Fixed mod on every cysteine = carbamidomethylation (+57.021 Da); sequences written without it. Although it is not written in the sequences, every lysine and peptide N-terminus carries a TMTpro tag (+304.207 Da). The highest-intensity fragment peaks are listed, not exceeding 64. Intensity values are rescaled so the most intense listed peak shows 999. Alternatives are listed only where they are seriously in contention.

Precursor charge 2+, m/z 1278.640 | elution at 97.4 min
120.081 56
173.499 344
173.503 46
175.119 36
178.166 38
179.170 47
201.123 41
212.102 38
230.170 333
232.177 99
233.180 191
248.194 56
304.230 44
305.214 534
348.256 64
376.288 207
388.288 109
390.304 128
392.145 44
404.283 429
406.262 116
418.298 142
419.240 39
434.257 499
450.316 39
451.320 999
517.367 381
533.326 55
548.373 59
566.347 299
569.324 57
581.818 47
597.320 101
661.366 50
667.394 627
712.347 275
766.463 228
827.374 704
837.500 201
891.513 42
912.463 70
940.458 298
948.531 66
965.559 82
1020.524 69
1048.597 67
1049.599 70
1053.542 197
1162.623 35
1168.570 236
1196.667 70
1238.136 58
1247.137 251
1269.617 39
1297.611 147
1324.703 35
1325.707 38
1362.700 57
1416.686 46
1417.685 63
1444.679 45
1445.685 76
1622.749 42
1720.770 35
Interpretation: EYDDLLDEFM(ox)QAVTDK
Estimated confidence: 99%
Mods: oxidation on M10
Matched intensity: 63%
Bonds covered: 15 of 15
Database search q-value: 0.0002
Residues whose order the peaks leave open: none
Annotation: 120.08 -> immonium F, 201.12 -> int VT, 305.21 -> cleaved tag, 392.15 -> int DEF, 406.26 -> a1, 434.26 -> b1, 451.32 -> y1, 566.35 -> y2, 569.32 -> a2, 597.32 -> b2, 667.39 -> y3, 712.35 -> b3, 766.46 -> y4, 827.37 -> b4, 837.50 -> y5, 912.46 -> a5, 940.46 -> b5, 948.53 -> y6-NH3, 965.56 -> y6, 1048.60 -> y7-CH4SO, 1049.60 -> y7-CH4SO isotope, 1053.54 -> b6, 1168.57 -> b7, 1269.62 -> a8, 1297.61 -> b8, 1324.70 -> y9-CH4SO, 1325.71 -> y9-CH4SO isotope, 1416.69 -> a9, 1417.69 -> a9 isotope, 1444.68 -> b9, 1445.69 -> b9 isotope

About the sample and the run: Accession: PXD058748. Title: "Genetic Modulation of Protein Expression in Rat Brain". Organism: Rattus norvegicus. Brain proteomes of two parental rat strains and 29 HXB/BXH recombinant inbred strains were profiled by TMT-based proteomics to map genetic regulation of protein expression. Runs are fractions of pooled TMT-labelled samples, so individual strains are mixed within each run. Sample conditions: material: whole brain. Digestion was done with trypsin. Recorded with HCD fragmentation (instrument: Orbitrap Fusion).